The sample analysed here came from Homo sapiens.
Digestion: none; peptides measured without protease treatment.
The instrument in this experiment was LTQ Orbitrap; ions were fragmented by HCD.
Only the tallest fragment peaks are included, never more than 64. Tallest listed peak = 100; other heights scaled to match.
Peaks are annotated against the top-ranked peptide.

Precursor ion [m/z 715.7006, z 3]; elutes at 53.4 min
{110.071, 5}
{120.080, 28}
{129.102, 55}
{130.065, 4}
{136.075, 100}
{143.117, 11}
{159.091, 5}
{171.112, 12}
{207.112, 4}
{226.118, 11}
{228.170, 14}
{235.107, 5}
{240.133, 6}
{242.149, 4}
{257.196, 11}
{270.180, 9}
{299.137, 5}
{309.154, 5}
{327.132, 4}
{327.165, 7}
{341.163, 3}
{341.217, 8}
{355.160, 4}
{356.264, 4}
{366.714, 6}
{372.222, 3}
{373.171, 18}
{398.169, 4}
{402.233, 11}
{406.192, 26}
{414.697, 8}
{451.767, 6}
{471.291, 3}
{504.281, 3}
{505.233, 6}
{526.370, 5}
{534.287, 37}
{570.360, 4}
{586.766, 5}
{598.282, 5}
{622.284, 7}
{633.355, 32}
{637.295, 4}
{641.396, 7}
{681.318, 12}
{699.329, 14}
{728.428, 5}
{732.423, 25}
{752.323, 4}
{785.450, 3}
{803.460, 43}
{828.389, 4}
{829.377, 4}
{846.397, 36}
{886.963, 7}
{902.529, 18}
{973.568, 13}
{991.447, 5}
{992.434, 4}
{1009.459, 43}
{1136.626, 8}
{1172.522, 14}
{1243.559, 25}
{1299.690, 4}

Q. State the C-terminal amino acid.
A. That is glycine (G).

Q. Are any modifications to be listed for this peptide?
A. No, nothing to report.

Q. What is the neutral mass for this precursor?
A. With 1.00728 as the proton mass, (m/z − 1.00728) × 3 = 2144.080 Da.

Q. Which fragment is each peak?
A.
mz,ion
406.192,y4
534.287,y5 +K
633.355,y6 +V
732.423,y7 +V
366.714,y7 2+
803.460,y8 +A
402.233,y8 2+
902.529,y9 +V
451.767,y9 2+
973.568,y10 +A
1136.626,y11 +Y
1299.690,y12 +Y
886.963,y16 2+
373.171,b3 +KED
598.282,b5 +PQ
699.329,b6 +T
846.397,b7 +F
1009.459,b8 +Y
505.233,b8 2+
1172.522,b9 +Y
586.766,b9 2+
1243.559,b10 +A
622.284,b10 2+
785.450,y8-H2O
240.133,b2-H2O
355.160,b3-H2O
681.318,b6-H2O
341.163,b6-H2O 2+
828.389,b7-H2O
829.377,b7-NH3
414.697,b7-H2O 2+
991.447,b8-H2O
992.434,b8-NH3
143.117,int AV-CO
171.112,int AV
207.112,int YA-CO
226.118,int PQ
228.170,int VK
235.107,int YA
242.149,int AVA
257.196,int KK
270.180,int VAV
299.137,int YY-CO
309.154,int PQT-H2O
327.132,int YY
327.165,int PQT
341.217,int AVAV
356.264,int VKK
372.222,int KKD
398.169,int YYA
471.291,int VKKD
637.295,int PQTFY
120.080,Imm-F
136.075,Imm-Y

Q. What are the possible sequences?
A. KEDPQTFYYAVAVVKKDSG [99%]

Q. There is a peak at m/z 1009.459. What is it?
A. Assignment for m/z 1009.459: b8, i.e. the first 8 residues (KEDPQTFY), charge 1+.

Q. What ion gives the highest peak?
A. The peak at m/z 136.075 is the ion Imm-Y, which here means the immonium ion of tyrosine.

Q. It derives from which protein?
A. Serotransferrin (TF, P02787), residues 107 to 125.